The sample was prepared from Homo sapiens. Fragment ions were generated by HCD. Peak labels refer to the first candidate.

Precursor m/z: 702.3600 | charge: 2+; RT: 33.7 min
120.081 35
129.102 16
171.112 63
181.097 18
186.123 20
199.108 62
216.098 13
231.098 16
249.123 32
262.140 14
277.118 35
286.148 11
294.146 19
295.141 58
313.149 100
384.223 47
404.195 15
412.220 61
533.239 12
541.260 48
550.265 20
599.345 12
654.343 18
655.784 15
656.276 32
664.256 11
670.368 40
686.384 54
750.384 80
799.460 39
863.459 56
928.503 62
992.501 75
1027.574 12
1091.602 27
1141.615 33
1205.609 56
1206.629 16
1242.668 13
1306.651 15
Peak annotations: [(129.102, "y1-H2O"), (171.112, "a2"), (181.097, "b2-H2O"), (199.108, "b2"), (216.098, "int. TN"), (277.118, "y2-NH3"), (294.146, "y2"), (295.141, "b3-H2O"), (313.149, "b3"), (384.223, "a4"), (404.195, "y3-H2O"), (412.220, "b4"), (533.239, "y4-NH3"), (541.260, "b5"), (550.265, "y4"), (599.345, "y5-CH4SO"), (654.343, "b6"), (686.384, "y6-CH4SO"), (750.384, "y6"), (799.460, "y7-CH4SO"), (863.459, "y7"), (928.503, "y8-CH4SO"), (992.501, "y8"), (1027.574, "y9-CH4SO"), (1141.615, "y10-CH4SO"), (1205.609, "y10"), (1242.668, "y11-CH4SO"), (1306.651, "y11")]
Candidates: {"PTNVEISLQQM(+15.99)K": "high"}
Elemental formula: C59H102N16O21S
Calculated monoisotopic mass: 1402.7126 Da
Precursor error: -5.1 ppm
Matched intensity: 81%
Bonds covered: 8 of 11
Species: Homo sapiens
Order not shown by the fragments: S7-L8, M11-K12